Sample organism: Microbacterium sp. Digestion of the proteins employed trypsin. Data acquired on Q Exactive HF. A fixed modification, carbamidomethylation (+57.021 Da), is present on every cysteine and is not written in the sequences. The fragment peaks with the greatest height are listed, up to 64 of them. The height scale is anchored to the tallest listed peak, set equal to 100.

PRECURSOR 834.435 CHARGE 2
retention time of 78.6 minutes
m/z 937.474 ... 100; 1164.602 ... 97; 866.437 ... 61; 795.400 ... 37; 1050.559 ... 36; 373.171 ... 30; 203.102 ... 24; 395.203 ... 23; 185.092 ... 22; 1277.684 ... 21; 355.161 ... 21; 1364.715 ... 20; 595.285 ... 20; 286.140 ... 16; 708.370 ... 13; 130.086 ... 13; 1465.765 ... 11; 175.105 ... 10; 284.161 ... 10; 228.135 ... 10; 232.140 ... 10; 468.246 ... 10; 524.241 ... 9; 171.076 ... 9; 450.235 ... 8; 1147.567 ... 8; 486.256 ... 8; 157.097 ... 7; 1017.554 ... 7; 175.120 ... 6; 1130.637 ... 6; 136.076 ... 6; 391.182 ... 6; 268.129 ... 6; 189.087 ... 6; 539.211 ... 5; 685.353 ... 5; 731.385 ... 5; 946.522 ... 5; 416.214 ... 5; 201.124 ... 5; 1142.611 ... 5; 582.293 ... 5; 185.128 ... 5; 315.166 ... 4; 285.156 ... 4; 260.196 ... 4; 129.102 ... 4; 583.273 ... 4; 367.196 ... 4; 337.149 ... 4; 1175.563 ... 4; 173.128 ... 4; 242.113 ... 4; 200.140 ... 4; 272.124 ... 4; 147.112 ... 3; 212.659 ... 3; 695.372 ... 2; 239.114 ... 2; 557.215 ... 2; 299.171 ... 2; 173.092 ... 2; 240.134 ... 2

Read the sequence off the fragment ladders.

Given a precursor m/z of 834.435 and a charge of 2+, the neutral mass equals 1666.855 Da.

y ions read from the C-terminal end; the starting point is water plus a proton (19.018):
y1 175.120: +156.102 = R
y2 232.140: +57.020 = G
y3 395.203: +163.063 = Y
y5 595.285: +200.082 = maybe A + E; order not shown
y6 708.370: +113.085 = L/I
y7 795.400: +87.030 = S
y8 866.437: +71.037 = A
y9 937.474: +71.037 = A
y10 1050.559: +113.085 = L/I
y11 1164.602: +114.043 = N
y12 1277.684: +113.082 = L/I
y13 1364.715: +87.031 = S
y14 1465.765: +101.050 = T
From: last y ion; to: whole peptide (MH+); difference: 202.10 = maybe T + T

Beginning at a proton (1.007), read the b ions from the N-terminus:
b2 203.102: +202.095 = maybe A + M, or T + T; order not shown
b4 391.182: +188.080 = maybe G + M, or S + T; order not shown

Sequence with mass gaps: [202.095 Da]TSLNLAASL[200.082 Da]YGR. Any L could be I.

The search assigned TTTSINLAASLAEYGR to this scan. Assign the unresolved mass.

TT weighs 202.095, for the gap of 202.095.
AE weighs 200.080, for the gap of 200.082.
The whole peptide comes to 1666.853 Da, against 1666.855 measured.

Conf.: high, 99%
Assignments: 937.474 is y9 | 1164.602 is y11 | 866.437 is y8 | 795.400 is y7 | 1050.559 is y10 | 373.171 is b4-H2O | 203.102 is b2 | 395.203 is y3 | 185.092 is b2-H2O | 1277.684 is y12 | 1364.715 is y13 | 595.285 is y5 | 286.140 is b3-H2O | 708.370 is y6 | 1465.765 is y14 | 228.135 is internal IN | 232.140 is y2 | 171.076 is internal TS-H2O | 1147.567 is y11-NH3 | 486.256 is b5-H2O | 175.120 is y1 | 136.076 is Imm-Y | 391.182 is b4 | 189.087 is internal TS | 416.214 is internal TSIN | 201.124 is internal SI | 185.128 is internal LA | 315.166 is internal SIN | 173.128 is internal SI-CO | 200.140 is internal IN-CO | 299.171 is internal NLA